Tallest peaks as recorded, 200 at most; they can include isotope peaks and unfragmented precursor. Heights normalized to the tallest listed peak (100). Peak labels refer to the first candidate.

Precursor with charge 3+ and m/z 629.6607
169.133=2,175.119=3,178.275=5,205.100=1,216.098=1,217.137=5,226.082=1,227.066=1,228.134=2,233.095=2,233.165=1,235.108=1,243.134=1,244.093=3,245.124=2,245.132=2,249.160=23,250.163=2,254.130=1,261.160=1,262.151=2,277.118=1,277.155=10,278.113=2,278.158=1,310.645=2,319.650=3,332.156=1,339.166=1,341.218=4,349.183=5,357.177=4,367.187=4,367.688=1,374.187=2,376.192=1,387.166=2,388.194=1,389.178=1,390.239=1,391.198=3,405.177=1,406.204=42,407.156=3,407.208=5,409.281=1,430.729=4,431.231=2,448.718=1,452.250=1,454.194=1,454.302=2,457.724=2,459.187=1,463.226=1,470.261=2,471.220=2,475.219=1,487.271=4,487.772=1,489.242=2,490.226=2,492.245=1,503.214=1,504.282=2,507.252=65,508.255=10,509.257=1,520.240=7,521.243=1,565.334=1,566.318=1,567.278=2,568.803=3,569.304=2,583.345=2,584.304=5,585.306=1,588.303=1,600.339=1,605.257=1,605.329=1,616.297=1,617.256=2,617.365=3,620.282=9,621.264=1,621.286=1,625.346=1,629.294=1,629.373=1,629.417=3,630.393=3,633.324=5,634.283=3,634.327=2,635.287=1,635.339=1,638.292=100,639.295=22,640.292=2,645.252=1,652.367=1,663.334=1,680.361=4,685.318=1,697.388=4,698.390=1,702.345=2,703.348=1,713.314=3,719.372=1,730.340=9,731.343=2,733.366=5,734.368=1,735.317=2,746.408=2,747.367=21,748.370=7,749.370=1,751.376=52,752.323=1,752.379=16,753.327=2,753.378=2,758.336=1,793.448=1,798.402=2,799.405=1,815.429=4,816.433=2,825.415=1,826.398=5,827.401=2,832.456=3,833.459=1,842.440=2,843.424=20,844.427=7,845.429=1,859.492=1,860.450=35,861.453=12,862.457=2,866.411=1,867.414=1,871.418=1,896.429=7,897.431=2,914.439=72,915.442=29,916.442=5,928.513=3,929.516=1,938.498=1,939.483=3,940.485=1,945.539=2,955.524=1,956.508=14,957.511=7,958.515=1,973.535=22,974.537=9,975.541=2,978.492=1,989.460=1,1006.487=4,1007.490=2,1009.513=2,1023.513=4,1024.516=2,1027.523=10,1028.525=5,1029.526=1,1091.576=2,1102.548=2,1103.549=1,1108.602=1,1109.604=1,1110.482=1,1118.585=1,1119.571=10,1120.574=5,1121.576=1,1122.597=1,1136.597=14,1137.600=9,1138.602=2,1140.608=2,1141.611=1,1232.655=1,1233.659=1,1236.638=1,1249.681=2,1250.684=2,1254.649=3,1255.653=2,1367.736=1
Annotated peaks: y1 175.119 | int. MT-CO 205.100 | int. NE-CO 216.098 | int. IM-CO 217.137 | int. NE-H2O 226.082 | int. LN 228.134 | int. MT 233.095 | int. EL 243.134 | int. NE 244.093 | y2-NH3 245.124 | int. IM 245.132 | a2 249.160 | a2 isotope 250.163 | y5^2+ 254.130 | y2 262.151 | b2 277.155 | int. YN 278.113 | b2 isotope 278.158 | y6-H2O^2+ 310.645 | y6^2+ 319.650 | y3-NH3 332.156 | int. NEL-H2O 339.166 | int. LNL 341.218 | y3 349.183 | int. NEL 357.177 | y7-H2O^2+ 367.187 | y7-H2O^2+ isotope 367.688 | y7^2+ 376.192 | y4-H2O 388.194 | y4-NH3 389.178 | int. LLY 390.239 | b3 391.198 | y4 406.204 | int. YNE 407.156 | y4 isotope 407.208 | y8-H2O^2+ 448.718 | int. LNLL 454.302 | y8^2+ 457.724 | int. ELNL 470.261 | int. NELN 471.220 | y5-H2O 489.242 | y5-NH3 490.226 | a4 492.245 | b4-NH3 503.214 | int. NLLY 504.282 | y5 507.252 | y5 isotope 508.255 | y5 2nd isotope 509.257 | b4 520.240 | b4 isotope 521.243 | a5 605.329 | b5-NH3 616.297 | y6-H2O 620.282 | y6-NH3 621.264 | y6-H2O isotope 621.286 | b5 633.324 | b5 isotope 634.327 | y6 638.292 | y6 isotope 639.295 | y6 2nd isotope 640.292 | a6 719.372 | b6-NH3 730.340 | b6-NH3 isotope 731.343 | y7-H2O 733.366 | y7-H2O isotope 734.368 | b6 747.367 | b6 isotope 748.370 | b6 2nd isotope 749.370 | y7 751.376 | y7 isotope 752.379 | y7 2nd isotope 753.378 | a7 832.456 | a7 isotope 833.459 | b7-H2O 842.440 | b7-NH3 843.424 | b7-NH3 isotope 844.427 | b7-NH3 2nd isotope 845.429 | b7 860.450 | b7 isotope 861.453 | b7 2nd isotope 862.457 | y8-H2O 896.429 | y8-H2O isotope 897.431 | y8 914.439 | y8 isotope 915.442 | y8 2nd isotope 916.442 | a8 945.539 | b8-H2O 955.524 | b8-NH3 956.508 | b8-NH3 isotope 957.511 | b8-NH3 2nd isotope 958.515 | b8 973.535 | b8 isotope 974.537 | b8 2nd isotope 975.541 | y9-H2O 1009.513 | y9 1027.523 | y9 isotope 1028.525 | y9 2nd isotope 1029.526 | a9 1108.602 | a9 isotope 1109.604 | b9-H2O 1118.585 | b9-NH3 1119.571 | b9-NH3 isotope 1120.574 | b9-NH3 2nd isotope 1121.576 | y10-H2O 1122.597 | b9 1136.597 | b9 isotope 1137.600 | b9 2nd isotope 1138.602 | y10 1140.608 | y10 isotope 1141.611 | b10-NH3 1232.655 | b10-NH3 isotope 1233.659 | y11-H2O 1236.638 | b10 1249.681 | b10 isotope 1250.684 | y11 1254.649 | y11 isotope 1255.653 | y12 1367.736
Best match: IYNELNLLYIMTGSSR
How sure: almost certain
Alternative assignments: n/a
PTMs: none
Formula: C84H135N21O26S
Theoretical neutral mass: 1885.9608 Da
Precursor error: -0.3 ppm
Matched intensity: 85%
Bond coverage: 14 of 15
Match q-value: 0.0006
Protein match: Cell division control protein 7 (CDC7, P06243)
Protein positions: 87-102
Protein's organism: Saccharomyces cerevisiae
Observed mass: 1885.960 Da
Order taken from the database: I1-Y2

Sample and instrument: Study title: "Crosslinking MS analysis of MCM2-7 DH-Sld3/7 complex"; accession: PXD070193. Source species: Saccharomyces cerevisiae. The sample: run type: fraction series; material: purified MCM2-7 double hexamer-Sld3/Sld7 protein complex; treatment: BS3 crosslinking; dose: 5 mM BS3; extract: tryptic peptides, size exclusion enriched crosslinked peptides; fraction: SEC fraction 8. Cleavage enzyme: trypsin. MS instrument: Orbitrap Fusion Lumos.